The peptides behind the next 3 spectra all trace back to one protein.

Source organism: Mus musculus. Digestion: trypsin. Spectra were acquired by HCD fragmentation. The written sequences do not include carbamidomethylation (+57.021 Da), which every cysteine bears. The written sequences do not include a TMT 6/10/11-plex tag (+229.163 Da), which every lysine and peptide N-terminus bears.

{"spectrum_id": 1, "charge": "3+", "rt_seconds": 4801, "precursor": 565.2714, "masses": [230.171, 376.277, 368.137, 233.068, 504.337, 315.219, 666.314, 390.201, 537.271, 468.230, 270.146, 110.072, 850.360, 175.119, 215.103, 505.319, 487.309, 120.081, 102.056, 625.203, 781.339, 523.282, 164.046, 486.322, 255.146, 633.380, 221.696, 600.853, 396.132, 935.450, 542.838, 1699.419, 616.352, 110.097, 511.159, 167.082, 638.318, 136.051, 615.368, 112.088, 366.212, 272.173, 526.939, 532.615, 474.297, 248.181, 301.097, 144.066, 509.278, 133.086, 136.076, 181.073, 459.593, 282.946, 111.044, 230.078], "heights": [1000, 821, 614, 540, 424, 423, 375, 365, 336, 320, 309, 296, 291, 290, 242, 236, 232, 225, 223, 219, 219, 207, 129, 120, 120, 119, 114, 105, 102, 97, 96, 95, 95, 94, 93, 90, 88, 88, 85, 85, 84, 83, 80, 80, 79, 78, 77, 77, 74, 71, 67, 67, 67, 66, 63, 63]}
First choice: CFEDS[Phospho]LEQK, 99%
Peak annotations: 102.056 immonium E, 120.081 immonium F, 230.171 tag ion, 376.277 y_1, 390.201 b_1, 486.322 y_2-H2O, 487.309 y_2-NH3, 504.337 y_2, 509.278 a_2, 532.615 parent-H3PO4+++, 537.271 b_2, 615.368 y_3-H2O, 616.352 y_3-NH3, 633.380 y_3, 638.318 a_3, 666.314 b_3, 781.339 b_4, 850.360 b_5-H3PO4

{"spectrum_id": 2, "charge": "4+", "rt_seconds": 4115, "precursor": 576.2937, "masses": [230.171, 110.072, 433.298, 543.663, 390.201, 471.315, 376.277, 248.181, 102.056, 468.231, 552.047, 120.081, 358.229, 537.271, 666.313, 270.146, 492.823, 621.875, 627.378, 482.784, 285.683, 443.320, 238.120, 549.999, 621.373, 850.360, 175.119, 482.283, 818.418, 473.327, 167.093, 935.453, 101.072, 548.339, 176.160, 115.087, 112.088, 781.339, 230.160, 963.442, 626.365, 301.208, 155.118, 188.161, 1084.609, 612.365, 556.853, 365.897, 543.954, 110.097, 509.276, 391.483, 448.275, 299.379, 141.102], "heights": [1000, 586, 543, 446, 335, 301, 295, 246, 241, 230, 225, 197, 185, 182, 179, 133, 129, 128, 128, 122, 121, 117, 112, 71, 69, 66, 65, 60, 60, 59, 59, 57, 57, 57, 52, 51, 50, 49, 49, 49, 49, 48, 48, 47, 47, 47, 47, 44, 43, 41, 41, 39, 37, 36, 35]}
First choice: CFEDS[Phospho]LEQKGHGK, 99%
Peak annotations: 101.072 immonium Q, 102.056 immonium E, 110.072 immonium H, 120.081 immonium F, 230.171 tag ion, 285.683 y_3++, 376.277 y_1, 390.201 b_1, 433.298 y_2, 492.823 y_5++, 509.276 a_2, 537.271 b_2, 548.339 y_6-NH3++, 556.853 y_6++, 612.365 y_7-H2O++, 621.373 y_7++, 627.378 y_4, 666.313 b_3, 781.339 b_4, 850.360 b_5-H3PO4, 963.442 b_6-H3PO4

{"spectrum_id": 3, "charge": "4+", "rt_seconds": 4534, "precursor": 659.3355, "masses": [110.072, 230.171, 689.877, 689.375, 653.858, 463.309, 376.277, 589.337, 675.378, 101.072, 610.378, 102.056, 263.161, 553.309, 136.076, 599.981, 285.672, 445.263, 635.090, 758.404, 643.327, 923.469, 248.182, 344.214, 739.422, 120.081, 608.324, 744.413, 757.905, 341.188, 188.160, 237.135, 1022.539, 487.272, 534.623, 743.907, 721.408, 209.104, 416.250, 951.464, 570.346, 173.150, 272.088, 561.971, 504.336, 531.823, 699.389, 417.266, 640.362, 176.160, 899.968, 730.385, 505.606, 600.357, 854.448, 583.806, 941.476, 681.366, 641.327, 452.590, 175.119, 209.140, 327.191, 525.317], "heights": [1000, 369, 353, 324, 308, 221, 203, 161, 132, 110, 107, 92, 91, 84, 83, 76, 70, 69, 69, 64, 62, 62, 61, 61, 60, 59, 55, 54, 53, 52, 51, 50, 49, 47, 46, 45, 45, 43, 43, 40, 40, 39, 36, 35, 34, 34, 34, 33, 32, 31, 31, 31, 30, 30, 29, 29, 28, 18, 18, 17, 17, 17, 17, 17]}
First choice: NTYPKDEAHVS[Phospho]DEFSK, 99%
Peak annotations: 102.056 immonium E, 110.072 immonium H, 120.081 immonium F, 136.076 immonium Y, 209.104 int. AH, 209.140 int. HV-CO, 230.171 tag ion, 237.135 int. HV, 344.214 b_1, 376.277 y_1, 417.266 a_2, 445.263 b_2, 463.309 y_2, 505.606 b_9+++, 531.823 b_5++, 570.346 int. PKD, 589.337 b_6++, 608.324 b_3, 610.378 y_3, 653.858 b_7++, 689.375 b_8++, 689.877 b_8++ isotope, 699.389 int. PKDE, 721.408 y_4-H2O, 739.422 y_4, 757.905 b_9++, 758.404 b_9++ isotope, 854.448 y_5, 923.469 y_6-H3PO4, 1022.539 y_7-H3PO4

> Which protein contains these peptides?
Reticulon-4 (Rtn4, Q99P72).

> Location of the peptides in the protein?
CFEDSLEQK (404-412), CFEDSLEQKGHGK (404-416), NTYPKDEAHVSDEFSK (895-910).

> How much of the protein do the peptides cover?
2% of the protein: 29 of 1162 residues.